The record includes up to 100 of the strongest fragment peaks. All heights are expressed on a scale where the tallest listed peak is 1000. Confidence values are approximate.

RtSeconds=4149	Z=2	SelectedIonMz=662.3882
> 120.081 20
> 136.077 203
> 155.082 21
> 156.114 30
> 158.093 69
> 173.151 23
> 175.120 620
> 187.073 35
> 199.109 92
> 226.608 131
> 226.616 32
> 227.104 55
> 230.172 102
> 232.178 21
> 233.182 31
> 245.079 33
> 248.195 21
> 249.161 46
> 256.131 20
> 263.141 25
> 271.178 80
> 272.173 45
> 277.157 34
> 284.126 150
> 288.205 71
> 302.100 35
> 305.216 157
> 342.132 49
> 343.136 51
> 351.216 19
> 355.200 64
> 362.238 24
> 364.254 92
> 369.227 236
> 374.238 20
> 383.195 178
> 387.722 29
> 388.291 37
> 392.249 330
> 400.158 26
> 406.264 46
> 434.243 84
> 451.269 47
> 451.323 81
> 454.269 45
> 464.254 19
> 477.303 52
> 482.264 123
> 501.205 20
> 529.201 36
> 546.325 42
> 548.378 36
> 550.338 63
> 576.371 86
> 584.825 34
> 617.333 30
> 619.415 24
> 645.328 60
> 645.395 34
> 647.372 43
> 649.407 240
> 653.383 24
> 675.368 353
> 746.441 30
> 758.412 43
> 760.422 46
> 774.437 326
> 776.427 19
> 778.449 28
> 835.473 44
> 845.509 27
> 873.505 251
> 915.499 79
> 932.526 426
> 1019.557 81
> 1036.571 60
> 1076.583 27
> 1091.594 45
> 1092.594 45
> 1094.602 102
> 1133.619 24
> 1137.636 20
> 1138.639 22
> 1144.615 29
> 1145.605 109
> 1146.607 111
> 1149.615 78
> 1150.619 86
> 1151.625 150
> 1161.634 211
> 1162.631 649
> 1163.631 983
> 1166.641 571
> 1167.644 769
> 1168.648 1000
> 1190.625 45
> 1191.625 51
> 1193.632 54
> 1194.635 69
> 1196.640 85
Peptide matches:
#1 (tmtpro)-SPGEVVYLR, 99%
Mods: a TMTpro tag on the N-terminus
Calculated mass: 1322.7519 Da
Mass error: +7.5 ppm
Intensity explained: 37%
Cleavages seen: 8 of 8
From protein: Metal transporter CNNM1 (Cnnm1, Q0GA42)
Protein positions: 850-858
Observed mass: 1322.762 Da
Order not fixed by the main ion series: none
Assigned peaks: y1 at 175.12 | y2 at 288.21 | y3 at 451.27 | y4 at 550.34 | y5 at 649.41 | y6 at 778.45 | y7 at 835.47 | y8 at 932.53 | b1 at 392.25 | b3 at 546.33 | b4 at 675.37 | b5 at 774.44 | b6 at 873.51 | b7 at 1036.57 | y1-NH3 at 158.09 | y2-NH3 at 271.18 | y3-NH3 at 434.24 | y8-NH3 at 915.50 | a1 at 364.25 | a4 at 647.37 | a5 at 746.44 | a6 at 845.51 | precursor-H2O++ at 653.38 | int(PGE) at 284.13 | int(PGEV) at 383.20 | int(PGEVV) at 482.26 | int(PGEVVY) at 645.33 | immonium Y at 136.08 | tag ion at 305.22

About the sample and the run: The sample originates from Mus musculus. Conditions of this sample: run type: fraction series; material: neocortex; fraction: basic pH fraction 64. The proteins had been digested by trypsin. The peptide ions were fragmented by HCD; the mass spectrometer was Orbitrap Exploris 480.